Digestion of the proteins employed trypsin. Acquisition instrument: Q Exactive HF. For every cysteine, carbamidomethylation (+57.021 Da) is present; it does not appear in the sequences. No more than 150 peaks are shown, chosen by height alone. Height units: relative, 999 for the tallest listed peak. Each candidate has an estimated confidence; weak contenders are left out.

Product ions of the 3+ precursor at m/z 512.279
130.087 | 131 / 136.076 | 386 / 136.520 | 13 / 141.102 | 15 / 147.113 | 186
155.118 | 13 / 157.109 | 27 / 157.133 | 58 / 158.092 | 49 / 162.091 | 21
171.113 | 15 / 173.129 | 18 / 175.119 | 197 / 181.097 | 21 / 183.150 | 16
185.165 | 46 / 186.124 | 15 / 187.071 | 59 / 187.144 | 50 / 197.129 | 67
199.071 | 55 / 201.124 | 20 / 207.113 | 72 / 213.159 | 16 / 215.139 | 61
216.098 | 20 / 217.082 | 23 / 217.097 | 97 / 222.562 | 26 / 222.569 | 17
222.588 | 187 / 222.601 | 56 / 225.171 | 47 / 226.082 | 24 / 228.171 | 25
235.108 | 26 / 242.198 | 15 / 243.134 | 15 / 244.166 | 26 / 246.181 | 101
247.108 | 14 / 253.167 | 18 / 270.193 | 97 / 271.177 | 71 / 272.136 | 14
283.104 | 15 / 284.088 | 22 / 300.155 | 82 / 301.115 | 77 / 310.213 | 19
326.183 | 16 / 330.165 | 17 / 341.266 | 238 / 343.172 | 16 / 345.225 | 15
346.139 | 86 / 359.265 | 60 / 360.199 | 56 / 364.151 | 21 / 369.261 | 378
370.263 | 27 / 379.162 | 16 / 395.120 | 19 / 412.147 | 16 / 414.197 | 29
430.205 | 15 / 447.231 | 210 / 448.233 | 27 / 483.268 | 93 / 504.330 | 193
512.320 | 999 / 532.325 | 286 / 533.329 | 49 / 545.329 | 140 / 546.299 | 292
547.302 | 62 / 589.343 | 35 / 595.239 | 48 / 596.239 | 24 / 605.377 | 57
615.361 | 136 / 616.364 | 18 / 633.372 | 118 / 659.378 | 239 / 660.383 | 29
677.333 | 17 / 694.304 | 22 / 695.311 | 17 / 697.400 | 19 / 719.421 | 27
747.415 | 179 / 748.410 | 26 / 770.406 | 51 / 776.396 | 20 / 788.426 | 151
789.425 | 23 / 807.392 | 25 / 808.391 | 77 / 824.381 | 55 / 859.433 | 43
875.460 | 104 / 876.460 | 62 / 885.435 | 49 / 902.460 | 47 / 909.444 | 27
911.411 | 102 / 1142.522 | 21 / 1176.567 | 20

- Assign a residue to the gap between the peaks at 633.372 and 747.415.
  A residue mass of 114.043, that of asparagine (N), matches the observed gap of 114.043.

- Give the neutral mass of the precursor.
  Taking the proton mass 1.00728 off the m/z and then multiplying by 3 gives 1533.815 Da.

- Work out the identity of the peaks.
  147.11 -> y1 +K, 246.18 -> y2 +V, 359.27 -> y3 +L, 545.33 -> y5 +GE, 659.38 -> y6 +N, 902.46 -> y8 +NE, 270.19 -> b2 +RL, 369.26 -> b3 +V, 532.33 -> b4 +Y, 633.37 -> b5 +T, 747.42 -> b6 +N, 1176.57 -> b10, 130.09 -> y1-NH3, 228.17 -> y2-H2O, 770.41 -> y7-H2O, 885.44 -> y8-NH3, 253.17 -> b2-NH3, 615.36 -> b5-H2O, 859.43 -> b7-NH3, 242.20 -> a2, 341.27 -> a3, 504.33 -> a4, 605.38 -> a5, 719.42 -> a6, 185.17 -> internal-LV-CO, 187.07 -> internal-GE, 213.16 -> internal-LV, 215.14 -> internal-EL-CO, 216.10 -> internal-TN, 243.13 -> internal-EL, 283.10 -> internal-ENG-H2O, 300.16 -> internal-GEL, 301.12 -> internal-ENG, 379.16 -> internal-YTN, 414.20 -> internal-NGEL, 136.08 -> imm(Y), 370.26 -> b3 M+1, 533.33 -> b4 M+1, 616.36 -> b5-H2O M+1, 660.38 -> y6 M+1

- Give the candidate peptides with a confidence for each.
  RLVYTNENGELVK
Match probability: 99%

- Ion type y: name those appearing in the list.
  y1, y2, y3, y5, y6 and y8.

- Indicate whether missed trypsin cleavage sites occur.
  Yes, 1; the enzyme did not cut after R1.

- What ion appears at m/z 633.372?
  m/z 633.372 corresponds to b5, i.e. the first 5 residues (RLVYT), charge 1+.